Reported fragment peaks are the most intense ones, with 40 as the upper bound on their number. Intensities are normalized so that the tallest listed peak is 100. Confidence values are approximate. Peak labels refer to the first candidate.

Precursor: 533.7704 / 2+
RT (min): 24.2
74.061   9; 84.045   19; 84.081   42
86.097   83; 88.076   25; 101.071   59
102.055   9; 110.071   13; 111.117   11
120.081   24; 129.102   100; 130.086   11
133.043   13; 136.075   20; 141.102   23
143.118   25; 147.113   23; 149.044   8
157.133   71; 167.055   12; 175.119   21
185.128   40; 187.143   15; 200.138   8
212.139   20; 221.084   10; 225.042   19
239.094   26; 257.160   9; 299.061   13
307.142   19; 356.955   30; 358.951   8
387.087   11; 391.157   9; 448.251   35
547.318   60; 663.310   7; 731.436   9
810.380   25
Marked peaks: y1 at 147.113, y2 at 307.142, y5 at 663.310, y6 at 810.380, b2 at 257.160, y1-H2O at 129.102, y1-NH3 at 130.086, a1 at 101.071, internal FEN at 391.157, imm E-H2O at 84.045, imm K-NH3 at 84.081, imm L/I at 86.097, imm E at 102.055, imm F at 120.081, imm C(cam) at 133.043
Rank 1: (+57.02)-AKFENLC(+57.02)K [favoured]
Measured neutral mass: 1065.526 Da

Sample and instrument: Experimental condition: material: lung. Digestion was done with trypsin. For these spectra the fragmentation method was HCD.